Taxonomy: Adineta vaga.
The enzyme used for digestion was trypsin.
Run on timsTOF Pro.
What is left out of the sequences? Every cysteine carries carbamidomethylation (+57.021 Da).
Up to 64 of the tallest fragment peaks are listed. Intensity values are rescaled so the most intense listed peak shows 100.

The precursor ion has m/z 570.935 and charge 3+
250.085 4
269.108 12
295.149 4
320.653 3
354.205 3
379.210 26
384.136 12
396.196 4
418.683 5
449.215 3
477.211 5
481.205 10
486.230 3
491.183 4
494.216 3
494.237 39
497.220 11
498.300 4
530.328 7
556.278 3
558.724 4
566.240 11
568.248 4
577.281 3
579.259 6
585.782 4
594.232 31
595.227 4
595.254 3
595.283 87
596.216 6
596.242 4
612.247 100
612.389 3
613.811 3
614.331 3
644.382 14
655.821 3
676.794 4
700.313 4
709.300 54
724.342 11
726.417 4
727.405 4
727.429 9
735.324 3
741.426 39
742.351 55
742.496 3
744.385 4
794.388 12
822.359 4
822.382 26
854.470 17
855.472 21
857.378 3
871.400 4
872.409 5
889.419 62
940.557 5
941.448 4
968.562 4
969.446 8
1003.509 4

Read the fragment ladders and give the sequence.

The precursor at m/z 570.935, charge 3+, has a neutral mass of 1709.783 Da.

y ladder, read from the C-terminal end, beginning with water plus a proton (19.018):
y(n) 379.210: +360.192 = a gap of unknown composition
y(n) 494.237: +115.027 = a gap consistent with D
y(n) 595.283: +101.046 = T
y(n) 742.351: +147.068 = F
y(n) 889.419: +147.068 = F
The whole peptide (MH+) lies 821.37 above the last y ion, matching a gap of unknown composition

Beginning at a proton (1.007), read the b ions from the N-terminus:
b2 269.108: +268.101 = a gap, perhaps H + M
b3 384.136: +115.028 = D
b4 497.220: +113.084 = L/I
b5 612.247: +115.027 = D
b6 709.300: +97.053 = P
b7 822.382: +113.082 = L/I
b8 969.446: +147.064 = F

Sequence with mass gaps: [268.101 Da]DLDPLFFT[115.027 Da][360.192 Da]. Any L could be I.

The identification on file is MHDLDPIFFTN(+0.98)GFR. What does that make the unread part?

MH weighs 268.099, for the gap of 268.101.
N(+0.98) weighs 115.027, for the gap of 115.027.
GFR weighs 360.191, for the gap of 360.192.
Total: 1709.787 Da calculated, 1709.783 Da from the precursor.

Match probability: 99%
Fragment assignments: b2 = 269.11; y3 = 379.21; b3 = 384.14; internal-FFT = 396.20; y4-NH3 = 477.21; internal-HDLD = 481.21; y4 = 494.24; b4 = 497.22; y5-H2O = 577.28; b5-H2O = 594.23; y5 = 595.28; b5 = 612.25; y11-NH3++ = 655.82; b6 = 709.30; y6-H2O = 724.34; y6 = 742.35; a7 = 794.39; b7 = 822.38; y7-H2O = 871.40; y7-NH3 = 872.41; y7 = 889.42; b8 = 969.45